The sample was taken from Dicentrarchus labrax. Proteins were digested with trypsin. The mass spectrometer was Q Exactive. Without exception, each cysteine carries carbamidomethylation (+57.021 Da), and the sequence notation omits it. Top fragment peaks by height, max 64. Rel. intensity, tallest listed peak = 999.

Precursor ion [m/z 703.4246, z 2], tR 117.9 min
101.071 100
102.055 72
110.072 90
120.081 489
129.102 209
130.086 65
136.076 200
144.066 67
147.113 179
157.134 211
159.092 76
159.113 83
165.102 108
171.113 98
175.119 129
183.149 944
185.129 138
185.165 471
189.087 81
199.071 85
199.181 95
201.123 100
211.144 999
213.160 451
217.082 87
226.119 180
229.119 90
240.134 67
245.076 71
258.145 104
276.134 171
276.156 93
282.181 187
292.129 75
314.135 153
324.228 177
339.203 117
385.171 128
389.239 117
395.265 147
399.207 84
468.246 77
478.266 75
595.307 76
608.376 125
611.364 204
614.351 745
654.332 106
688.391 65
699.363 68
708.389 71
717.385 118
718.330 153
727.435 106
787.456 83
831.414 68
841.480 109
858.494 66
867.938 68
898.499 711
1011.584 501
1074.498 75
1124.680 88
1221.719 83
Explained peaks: 147.113 is y1+ +K, 276.156 is y2+ +E, 389.239 is y3+ +I, 614.351 is y5+ +PQ, 727.435 is y6+ +L, 841.480 is y7+ +N, 898.499 is y8+ +G, 1011.584 is y9+ +I, 1221.719 is y11+ +PL, 611.364 is y11++, 185.129 is b2+ +AL, 282.181 is b3+ +P, 395.265 is b4+ +L, 129.102 is y1-H2O+, 130.086 is y1-NH3+, 258.145 is y2-H2O+, 157.134 is a2+, 324.228 is int(LPL), 339.203 is int(LPQ), 468.246 is int(PQIE), 608.376 is int(PLIGNL), 101.071 is Q immonium, 102.055 is E immonium
Candidate: ALPLIGNLPQIEK (high)
Theoretical neutral mass: 1404.8341 Da
Precursor error: +0.4 ppm
Matched intensity: 40%
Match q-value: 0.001
Species: Dicentrarchus labrax
Neutral mass: 1404.835 Da
Stretches of unproven order: A1-L2, P9-Q10